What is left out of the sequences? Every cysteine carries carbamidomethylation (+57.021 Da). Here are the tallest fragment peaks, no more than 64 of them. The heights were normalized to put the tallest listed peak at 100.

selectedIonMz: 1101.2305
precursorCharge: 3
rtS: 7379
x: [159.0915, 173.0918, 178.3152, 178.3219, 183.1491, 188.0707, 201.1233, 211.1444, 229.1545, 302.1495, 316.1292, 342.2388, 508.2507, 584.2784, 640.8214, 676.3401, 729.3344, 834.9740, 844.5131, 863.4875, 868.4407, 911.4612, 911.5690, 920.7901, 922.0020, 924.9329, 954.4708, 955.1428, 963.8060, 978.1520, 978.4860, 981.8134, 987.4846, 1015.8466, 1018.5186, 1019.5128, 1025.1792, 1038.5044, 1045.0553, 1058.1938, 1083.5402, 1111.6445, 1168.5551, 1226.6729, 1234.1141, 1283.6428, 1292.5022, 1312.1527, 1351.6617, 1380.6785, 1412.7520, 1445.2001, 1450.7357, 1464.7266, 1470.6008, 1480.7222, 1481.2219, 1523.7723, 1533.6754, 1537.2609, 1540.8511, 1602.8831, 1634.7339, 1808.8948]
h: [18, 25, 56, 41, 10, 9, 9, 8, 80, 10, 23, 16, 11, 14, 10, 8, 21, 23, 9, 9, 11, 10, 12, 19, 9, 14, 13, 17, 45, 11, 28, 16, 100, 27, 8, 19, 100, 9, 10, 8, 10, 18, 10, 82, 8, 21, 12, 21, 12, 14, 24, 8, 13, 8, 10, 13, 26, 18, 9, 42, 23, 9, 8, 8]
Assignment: AVTSILRVAAEDWKKGDTFSCMVGHEALPL - secure
PTMs: only the fixed ones
Calculated monoisotopic mass: 3300.6635 Da
Error: +1.9 ppm
Share of listed intensity explained: 37%
Bond coverage: 15 of 29
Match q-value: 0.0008
Protein match: Immunoglobulin heavy constant alpha 1 (IGHA1, P01876)
Neutral mass: 3300.670 Da
Identified fragments:
159.0915: imm(W)
211.1444: y2-H2O
229.1545: y2
342.2388: y3
834.9740: b15^2
863.4875: b16^2
911.5690: b9
1038.5044: y18^2
1045.0553: b19^2
1111.6445: b11
1226.6729: b12
1234.1141: b22^2
1283.6428: b23^2
1312.1527: b24^2
1380.6785: b25^2
1412.7520: b13
1445.2001: b26^2
1480.7222: b27^2
1481.2219: b27^2 13C
1537.2609: b28^2
1540.8511: b14

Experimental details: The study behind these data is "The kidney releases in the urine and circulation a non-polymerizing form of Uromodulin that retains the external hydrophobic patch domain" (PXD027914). Source species: Homo sapiens. Conditions of this sample: method: Orbitrap Fusion Lumos, chymotrypsin digest, EThcD. Protein cleavage by chymotrypsin. Fragment ions were generated by HCD.